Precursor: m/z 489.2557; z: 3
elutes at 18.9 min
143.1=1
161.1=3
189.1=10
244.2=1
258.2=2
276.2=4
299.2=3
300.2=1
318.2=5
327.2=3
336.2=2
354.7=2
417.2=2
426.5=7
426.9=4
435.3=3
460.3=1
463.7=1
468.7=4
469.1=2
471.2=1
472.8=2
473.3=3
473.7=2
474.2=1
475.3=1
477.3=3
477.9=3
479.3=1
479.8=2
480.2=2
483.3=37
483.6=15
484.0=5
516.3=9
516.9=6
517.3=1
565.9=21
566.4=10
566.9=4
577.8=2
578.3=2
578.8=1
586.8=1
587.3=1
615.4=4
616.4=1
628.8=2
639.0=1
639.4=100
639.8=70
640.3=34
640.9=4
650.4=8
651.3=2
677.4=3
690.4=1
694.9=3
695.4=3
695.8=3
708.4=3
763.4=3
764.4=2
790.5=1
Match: STFVSGSGKPLEEK
Match confidence: 0.99
Formula: C64H104N16O23
Matched intensity: 44%
From protein: ATP synthase subunit alpha (atpA, B7GTZ1)
Assignments: 276.2 -> y2, 615.4 -> y5, 472.8 -> y9(2+), 516.3 -> y10(2+), 565.9 -> y11(2+), 639.4 -> y12(2+), 189.1 -> b2, 435.3 -> b4, 318.2 -> b3-18, 161.1 -> a2, 483.3 -> precursor-18(3+), 616.4 -> y5 iso1

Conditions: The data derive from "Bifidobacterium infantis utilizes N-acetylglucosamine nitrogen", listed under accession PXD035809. Organisms in this study: Bifidobacterium longum subsp. infantis and Bifidobacterium longum subsp. infantis ATCC 15697 = JCM 1222 = DSM 20088. Sample conditions: strain: ATCC 15697 (UMA 272); material: cells; medium: modified MRS with L-cysteine 0.03% only; time: mid-exponential phase. Proteins were digested with trypsin. MS instrument: Orbitrap Fusion. Fragment tolerance: 0.5 m/z.